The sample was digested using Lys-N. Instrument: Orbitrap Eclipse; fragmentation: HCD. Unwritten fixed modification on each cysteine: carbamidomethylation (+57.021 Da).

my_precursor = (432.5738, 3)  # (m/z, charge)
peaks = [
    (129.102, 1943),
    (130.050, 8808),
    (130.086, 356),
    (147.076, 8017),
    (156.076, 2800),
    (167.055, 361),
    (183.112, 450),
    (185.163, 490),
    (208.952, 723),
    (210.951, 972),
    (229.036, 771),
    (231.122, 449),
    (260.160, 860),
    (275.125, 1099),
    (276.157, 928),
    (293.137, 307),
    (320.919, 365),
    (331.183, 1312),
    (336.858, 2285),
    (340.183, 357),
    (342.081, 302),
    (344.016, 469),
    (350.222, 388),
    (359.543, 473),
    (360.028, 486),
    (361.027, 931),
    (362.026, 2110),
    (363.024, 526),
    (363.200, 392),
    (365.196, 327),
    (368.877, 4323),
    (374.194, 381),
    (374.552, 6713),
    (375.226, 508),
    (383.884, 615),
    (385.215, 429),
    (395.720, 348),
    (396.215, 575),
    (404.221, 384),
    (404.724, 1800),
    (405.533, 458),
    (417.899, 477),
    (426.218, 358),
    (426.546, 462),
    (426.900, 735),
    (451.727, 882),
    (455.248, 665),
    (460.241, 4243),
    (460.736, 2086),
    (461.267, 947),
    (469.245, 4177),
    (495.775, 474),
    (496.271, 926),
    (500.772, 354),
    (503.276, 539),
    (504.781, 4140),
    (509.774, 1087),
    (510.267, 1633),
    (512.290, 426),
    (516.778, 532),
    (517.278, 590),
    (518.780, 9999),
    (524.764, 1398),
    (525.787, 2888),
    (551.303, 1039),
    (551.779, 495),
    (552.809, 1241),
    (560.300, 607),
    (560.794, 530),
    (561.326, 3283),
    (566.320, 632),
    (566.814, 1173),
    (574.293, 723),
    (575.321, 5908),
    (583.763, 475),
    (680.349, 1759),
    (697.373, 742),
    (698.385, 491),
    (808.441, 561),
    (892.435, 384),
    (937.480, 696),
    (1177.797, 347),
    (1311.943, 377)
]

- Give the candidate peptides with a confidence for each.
  KREHEKEVLQ 0.99

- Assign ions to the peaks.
  y1-NH3 (130.050), y1 (147.076), y2 (260.160), b4++ (276.157), b6-H2O++ (395.720), b6++ (404.724), parent-NH3+++ (426.900), b7-H2O++ (460.241), b7-NH3++ (460.736), b7++ (469.245), b8-H2O++ (509.774), b8-NH3++ (510.267), b8++ (518.780), b4 (551.303), b9-H2O++ (566.320), b9++ (575.321), b5 (680.349), b6 (808.441), b7 (937.480)

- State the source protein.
  Stathmin (STMN1, P16949), residues 75 to 84.

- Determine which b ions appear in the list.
  b4, b5, b6, b7, b8 and b9.

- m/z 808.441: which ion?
  The ion b6 gives the peak at m/z 808.441; it corresponds to the first 6 residues (KREHEK), charge 1+.